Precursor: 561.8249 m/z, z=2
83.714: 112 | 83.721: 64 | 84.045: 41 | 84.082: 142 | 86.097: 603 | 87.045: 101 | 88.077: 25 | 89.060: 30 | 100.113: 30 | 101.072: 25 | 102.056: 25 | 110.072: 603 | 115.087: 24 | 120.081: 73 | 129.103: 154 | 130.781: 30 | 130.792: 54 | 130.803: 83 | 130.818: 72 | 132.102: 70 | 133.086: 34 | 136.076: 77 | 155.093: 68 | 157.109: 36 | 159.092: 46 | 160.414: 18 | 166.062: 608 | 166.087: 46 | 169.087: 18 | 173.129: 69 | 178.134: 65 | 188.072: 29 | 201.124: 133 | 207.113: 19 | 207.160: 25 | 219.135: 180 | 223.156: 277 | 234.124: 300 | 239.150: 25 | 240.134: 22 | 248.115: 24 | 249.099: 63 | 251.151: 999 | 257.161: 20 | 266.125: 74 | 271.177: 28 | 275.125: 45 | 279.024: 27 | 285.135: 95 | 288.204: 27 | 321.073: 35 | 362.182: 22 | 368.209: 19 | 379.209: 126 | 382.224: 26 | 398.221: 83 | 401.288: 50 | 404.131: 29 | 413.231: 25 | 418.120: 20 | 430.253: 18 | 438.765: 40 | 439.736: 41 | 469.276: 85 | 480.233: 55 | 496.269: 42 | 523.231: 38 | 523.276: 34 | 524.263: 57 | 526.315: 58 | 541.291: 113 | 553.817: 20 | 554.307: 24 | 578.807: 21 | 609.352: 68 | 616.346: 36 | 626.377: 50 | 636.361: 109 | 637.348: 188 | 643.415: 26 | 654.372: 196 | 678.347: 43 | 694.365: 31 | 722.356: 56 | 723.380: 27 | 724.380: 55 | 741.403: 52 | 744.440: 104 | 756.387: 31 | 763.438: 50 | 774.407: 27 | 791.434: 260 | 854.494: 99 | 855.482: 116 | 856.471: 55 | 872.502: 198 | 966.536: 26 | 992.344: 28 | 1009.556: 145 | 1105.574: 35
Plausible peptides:
* IHQKFHISL (firm, 99%)
Modified residues: none
Formula: C53H83N15O12
Calculated monoisotopic mass: 1121.6346 Da
Matched intensity: 60%
Cleavages seen: 8 of 8
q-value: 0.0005
Observed mass: 1121.635 Da
Order not fixed by the main ion series: none
Ion assignments: immonium Q-17 at 84.05; immonium K-17 at 84.08; immonium L/I at 86.10; immonium Q at 101.07; immonium H at 110.07; immonium F at 120.08; y1 at 132.10; y2-18 at 201.12; y2 at 219.14; a2 at 223.16; b2 at 251.15; internal-QK at 257.16; internal-HQ at 266.13; internal-FH at 285.14; b3-17 at 362.18; b3 at 379.21; internal-FHI at 398.22; internal-KFH at 413.23; y4 at 469.28; internal-KFHI at 526.32; internal-HQKF at 541.29; y5 at 616.35; a5 at 626.38; b5-18 at 636.36; b5-17 at 637.35; b5 at 654.37; y6 at 744.44; a6 at 763.44; b6-17 at 774.41; b6 at 791.43; y7-18 at 854.49; y7-17 at 855.48; y7 at 872.50; y8 at 1009.56

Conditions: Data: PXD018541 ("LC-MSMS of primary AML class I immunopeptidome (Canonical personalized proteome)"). The sample was obtained from Homo sapiens. The sample: material: leukemic blasts; clinical group: acute myeloid leukemia; extract: MHC class I peptides. Was there a digestion step? No, the peptides were measured without protease treatment. The instrument was Q Exactive HF.